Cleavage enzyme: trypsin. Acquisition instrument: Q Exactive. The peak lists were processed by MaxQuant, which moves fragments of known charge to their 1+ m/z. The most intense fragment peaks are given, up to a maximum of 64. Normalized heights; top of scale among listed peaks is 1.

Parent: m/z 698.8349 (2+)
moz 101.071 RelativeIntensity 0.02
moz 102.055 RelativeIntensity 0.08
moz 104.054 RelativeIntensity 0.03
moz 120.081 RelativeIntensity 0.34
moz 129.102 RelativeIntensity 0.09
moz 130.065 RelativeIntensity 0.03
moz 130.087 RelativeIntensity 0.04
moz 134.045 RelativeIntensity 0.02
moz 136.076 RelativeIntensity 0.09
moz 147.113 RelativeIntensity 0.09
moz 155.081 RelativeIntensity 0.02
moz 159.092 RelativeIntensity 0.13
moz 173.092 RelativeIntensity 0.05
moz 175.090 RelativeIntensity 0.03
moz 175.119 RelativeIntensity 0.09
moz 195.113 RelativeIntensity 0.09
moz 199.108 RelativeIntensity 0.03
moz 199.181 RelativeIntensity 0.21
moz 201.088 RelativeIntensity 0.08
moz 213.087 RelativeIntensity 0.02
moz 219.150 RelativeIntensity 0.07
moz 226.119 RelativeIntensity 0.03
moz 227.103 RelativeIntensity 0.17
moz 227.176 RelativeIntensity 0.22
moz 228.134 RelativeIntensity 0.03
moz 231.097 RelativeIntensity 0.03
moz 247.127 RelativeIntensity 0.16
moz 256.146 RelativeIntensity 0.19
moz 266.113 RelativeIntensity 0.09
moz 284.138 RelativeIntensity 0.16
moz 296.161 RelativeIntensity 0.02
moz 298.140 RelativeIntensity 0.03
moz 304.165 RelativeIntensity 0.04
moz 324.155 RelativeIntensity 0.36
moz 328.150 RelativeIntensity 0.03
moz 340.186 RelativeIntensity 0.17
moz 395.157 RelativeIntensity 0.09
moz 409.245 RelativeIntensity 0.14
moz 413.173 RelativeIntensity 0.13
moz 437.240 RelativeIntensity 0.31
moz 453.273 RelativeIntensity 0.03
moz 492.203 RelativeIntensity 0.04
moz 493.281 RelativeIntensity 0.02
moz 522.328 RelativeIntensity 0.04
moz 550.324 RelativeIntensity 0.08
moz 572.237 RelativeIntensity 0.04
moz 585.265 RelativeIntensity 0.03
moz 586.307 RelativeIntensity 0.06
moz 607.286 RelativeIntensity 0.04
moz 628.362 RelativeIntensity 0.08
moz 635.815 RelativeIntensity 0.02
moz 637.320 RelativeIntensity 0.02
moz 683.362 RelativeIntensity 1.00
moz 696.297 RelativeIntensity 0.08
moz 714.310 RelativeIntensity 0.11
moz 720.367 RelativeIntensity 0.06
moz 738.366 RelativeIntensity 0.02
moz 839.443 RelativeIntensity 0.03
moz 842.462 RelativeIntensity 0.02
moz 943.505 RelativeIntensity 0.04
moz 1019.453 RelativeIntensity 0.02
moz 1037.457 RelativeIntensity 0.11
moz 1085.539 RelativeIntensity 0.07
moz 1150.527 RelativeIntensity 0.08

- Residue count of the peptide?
  Length: 12 residues.

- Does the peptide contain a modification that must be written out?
  Negative.

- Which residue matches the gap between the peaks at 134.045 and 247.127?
  Taking the difference yields 113.082, in agreement with leucine or isoleucine (L/I), residue mass 113.084.

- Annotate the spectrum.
  102.055: a1
134.045: y1
159.092: imm. W
173.092: a2
201.088: b2
247.127: y2
324.155: int. PPE
328.150: int. TEP
340.186: int. PEL
437.240: int. PPEL
453.273: int. PELL
550.324: int. PPELL
586.307: y5
607.286: int. PWPPE
683.362: y6
696.297: b6-H2O
714.310: b6
720.367: int. PWPPEL
1019.453: b9-H2O
1037.457: b9

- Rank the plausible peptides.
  {"EATEPWPPELLD": "99%"}

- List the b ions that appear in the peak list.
  b2, b6 and b9.

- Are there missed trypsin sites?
  None were missed.

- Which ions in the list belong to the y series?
  y1, y2, y5 and y6.

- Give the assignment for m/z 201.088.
  m/z 201.088 = b2; the first 2 residues (EA), charge 1+.